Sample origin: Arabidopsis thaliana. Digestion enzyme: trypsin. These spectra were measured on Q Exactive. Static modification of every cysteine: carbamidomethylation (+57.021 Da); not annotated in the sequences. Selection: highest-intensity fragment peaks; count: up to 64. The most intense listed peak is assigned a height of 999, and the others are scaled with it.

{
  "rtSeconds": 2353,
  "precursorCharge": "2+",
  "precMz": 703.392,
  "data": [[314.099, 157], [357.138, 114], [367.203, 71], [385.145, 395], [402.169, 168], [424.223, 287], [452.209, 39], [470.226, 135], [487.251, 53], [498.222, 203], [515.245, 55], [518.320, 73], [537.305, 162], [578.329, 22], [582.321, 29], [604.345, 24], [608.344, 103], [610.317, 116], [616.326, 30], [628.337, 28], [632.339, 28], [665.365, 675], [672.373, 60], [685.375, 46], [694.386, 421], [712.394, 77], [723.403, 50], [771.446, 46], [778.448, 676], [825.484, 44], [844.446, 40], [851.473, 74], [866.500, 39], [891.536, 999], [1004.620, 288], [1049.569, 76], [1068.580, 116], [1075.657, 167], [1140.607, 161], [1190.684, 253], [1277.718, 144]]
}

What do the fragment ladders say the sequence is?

With m/z 703.392 and charge 2+, the precursor has a neutral mass of 1404.769 Da.

From a start of water plus a proton (19.018), the y ions read from the C-terminal end:
y ion 367.203: +348.185 = an unresolved gap
y ion 424.223: +57.020 = G
y ion 537.305: +113.082 = L/I
y ion 608.344: +71.039 = A
y ion 665.365: +57.021 = G
y ion 778.448: +113.083 = L/I
y ion 891.536: +113.088 = L/I
y ion 1004.620: +113.084 = L/I
y ion 1075.657: +71.037 = A
y ion 1190.684: +115.027 = D
y ion 1277.718: +87.034 = S
Difference between MH+ and the last y ion: 128.06 = Q

b fragments, read from the N-terminus, starting with one proton (1.007):
b ion 402.169: +401.162 = an unresolved gap
b ion 515.245: +113.076 = L/I
b ion 628.337: +113.092 = L/I

Reading, N- to C-terminus: QSDALLLGALG(348.185 Da) (unresolved stretches are given as masses). L stands for leucine or isoleucine, which have the same mass.

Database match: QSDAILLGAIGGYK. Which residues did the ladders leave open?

GYK accounts for the 348.185 gap (calc. 348.180).
Total: 1404.761 Da calculated, 1404.769 Da from the precursor.

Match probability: 99%
Assigned peaks:
314.099	b3-NH3
367.203	y3
402.169	b4
424.223	y4
487.251	a5
498.222	b5-NH3
515.245	b5
537.305	y5
608.344	y6
610.317	b6-H2O
628.337	b6
665.365	y7
694.386	p-H2O²⁺
723.403	b7-H2O
778.448	y8
851.473	b9-H2O
891.536	y9
1004.620	y10
1075.657	y11
1190.684	y12
1277.718	y13